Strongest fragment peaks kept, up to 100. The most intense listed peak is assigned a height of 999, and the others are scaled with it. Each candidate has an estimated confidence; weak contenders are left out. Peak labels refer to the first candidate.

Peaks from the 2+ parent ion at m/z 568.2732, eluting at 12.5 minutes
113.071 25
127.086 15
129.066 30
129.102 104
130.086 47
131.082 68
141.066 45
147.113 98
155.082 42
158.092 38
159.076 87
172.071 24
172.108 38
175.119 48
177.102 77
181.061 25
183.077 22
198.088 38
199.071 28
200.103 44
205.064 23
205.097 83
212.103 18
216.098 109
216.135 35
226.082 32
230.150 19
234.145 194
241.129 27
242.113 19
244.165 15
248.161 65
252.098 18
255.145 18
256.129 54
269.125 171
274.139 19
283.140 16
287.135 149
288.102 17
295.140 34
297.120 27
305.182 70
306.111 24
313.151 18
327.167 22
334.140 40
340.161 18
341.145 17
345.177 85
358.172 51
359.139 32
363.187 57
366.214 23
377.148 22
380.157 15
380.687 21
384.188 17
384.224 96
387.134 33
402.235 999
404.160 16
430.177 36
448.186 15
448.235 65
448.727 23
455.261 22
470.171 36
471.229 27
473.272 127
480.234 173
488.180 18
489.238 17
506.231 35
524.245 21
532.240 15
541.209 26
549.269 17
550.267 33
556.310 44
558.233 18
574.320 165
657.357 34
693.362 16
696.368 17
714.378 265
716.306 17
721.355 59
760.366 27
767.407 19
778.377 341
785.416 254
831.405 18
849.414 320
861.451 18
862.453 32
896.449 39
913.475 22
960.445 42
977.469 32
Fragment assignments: [(147.113, "y1+ +K"), (248.161, "y2+ +T"), (305.182, "y3+ +G"), (402.235, "y4+ +P"), (473.272, "y5+ +A"), (574.320, "y6+ +T"), (721.355, "y7+ +M[Oxidation]"), (778.377, "y8+ +G"), (849.414, "y9+ +A"), (977.469, "y10+ +Q"), (489.238, "y10++"), (159.076, "b2+ +AS"), (287.135, "b3+ +Q"), (358.172, "b4+ +A"), (129.102, "y1-H2O+"), (130.086, "y1-NH3+"), (230.150, "y2-H2O+"), (384.224, "y4-H2O+"), (455.261, "y5-H2O+"), (556.310, "y6-H2O+"), (657.357, "y7-CH4SO+"), (714.378, "y8-CH4SO+"), (760.366, "y8-H2O+"), (380.687, "y8-H2O++"), (785.416, "y9-CH4SO+"), (831.405, "y9-H2O+"), (913.475, "y10-CH4SO+"), (960.445, "y10-NH3+"), (480.234, "y10-H2O++"), (524.245, "y11-NH3++"), (141.066, "b2-H2O+"), (269.125, "b3-H2O+"), (340.161, "b4-H2O+"), (341.145, "b4-NH3+"), (716.306, "b8-H2O+"), (131.082, "a2+"), (127.086, "int(PG-CO)"), (129.066, "int(AG)"), (155.082, "int(PG)"), (172.108, "int(QA-CO)"), (198.088, "int(SQ-H2O)"), (200.103, "int(QA)"), (205.064, "int(GM[Oxidation])"), (216.098, "int(SQ)"), (256.129, "int(PGT)"), (288.102, "int(GM[Oxidation]T-H2O)"), (306.111, "int(GM[Oxidation]T)"), (327.167, "int(TAPG)"), (377.148, "int(AGM[Oxidation]T)"), (404.160, "int(QAGM[Oxidation])")]
Assignment: ASQAGM[Oxidation]TAPGTK 99%
Modifications: oxidation on M6
Formula: C45H78N14O18S
Theoretical neutral mass: 1134.5339 Da
Explained intensity: 73%
Protein match: Calponin-1 (CNN1, P51911)
Protein positions: 214-225
Organism: Homo sapiens
Observed mass: 1134.532 Da

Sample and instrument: This one is from Homo sapiens. Sample details: clinical group: histologically normal; time: adult; material: prostate; extract: SDS-PAGE gel protein fractionation; method: gel fractionation, LTQ Orbitrap Elite; fraction: 17. Fragmentation | HCD.